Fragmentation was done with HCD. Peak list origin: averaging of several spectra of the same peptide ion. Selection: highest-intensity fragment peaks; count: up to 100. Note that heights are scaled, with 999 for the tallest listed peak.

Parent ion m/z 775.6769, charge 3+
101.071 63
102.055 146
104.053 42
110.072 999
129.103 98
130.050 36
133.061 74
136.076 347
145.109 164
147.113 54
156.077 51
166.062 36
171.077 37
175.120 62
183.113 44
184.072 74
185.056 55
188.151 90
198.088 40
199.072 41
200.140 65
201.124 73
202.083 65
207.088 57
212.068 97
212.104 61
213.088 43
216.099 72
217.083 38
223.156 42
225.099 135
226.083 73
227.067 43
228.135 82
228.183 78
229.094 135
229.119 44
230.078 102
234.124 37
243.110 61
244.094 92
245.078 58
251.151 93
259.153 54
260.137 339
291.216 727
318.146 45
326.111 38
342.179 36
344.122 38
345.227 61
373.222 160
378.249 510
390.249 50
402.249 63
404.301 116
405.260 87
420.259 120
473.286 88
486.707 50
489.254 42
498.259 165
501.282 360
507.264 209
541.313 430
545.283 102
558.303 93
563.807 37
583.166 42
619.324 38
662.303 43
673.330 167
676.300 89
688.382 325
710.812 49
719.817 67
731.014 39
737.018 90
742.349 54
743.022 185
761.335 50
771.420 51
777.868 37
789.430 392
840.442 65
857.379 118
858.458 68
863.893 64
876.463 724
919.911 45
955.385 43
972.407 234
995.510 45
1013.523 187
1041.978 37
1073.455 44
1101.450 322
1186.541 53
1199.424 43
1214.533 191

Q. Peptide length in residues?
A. Its length is 17 residues.

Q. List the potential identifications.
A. [iTRAQ4plex]-DLQGDS[Phospho]DDELHSTFYSK[iTRAQ4plex] 99%

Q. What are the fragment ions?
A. 101.071 immonium Q, 102.055 immonium E, 110.072 immonium H, 136.076 immonium Y, 145.109 tag ion, 207.088 int HS-H2O, 217.083 int DE-CO, 223.156 int LH-CO, 225.099 int HS, 227.067 int DE-H2O, 245.078 int DE, 251.151 int LH, 260.137 b1+, 291.216 y1+, 345.227 a2+, 373.222 b2+, 378.249 y2+, 473.286 a3+, 498.259 y7-H2O++, 501.282 b3+, 507.264 y7++, 541.313 y3+, 558.303 b4+, 563.807 y8++, 619.324 y9-H2O++, 673.330 b5+, 676.300 b11-H3PO4++, 688.382 y4+, 719.817 b12-H3PO4++, 742.349 b6-H3PO4+, 743.022 parent-H3PO4+++, 771.420 y5-H2O+, 777.868 y12-H3PO4++, 789.430 y5+, 857.379 b7-H3PO4+, 858.458 y6-H2O+, 863.893 y14-H3PO4++, 876.463 y6+, 972.407 b8-H3PO4+, 995.510 y7-H2O+, 1013.523 y7+, 1101.450 b9-H3PO4+, 1199.424 b9+, 1214.533 b10-H3PO4+

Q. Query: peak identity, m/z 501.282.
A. The annotation at m/z 501.282 is b3+, which stands for the first 3 residues (DLQ), charge 1+.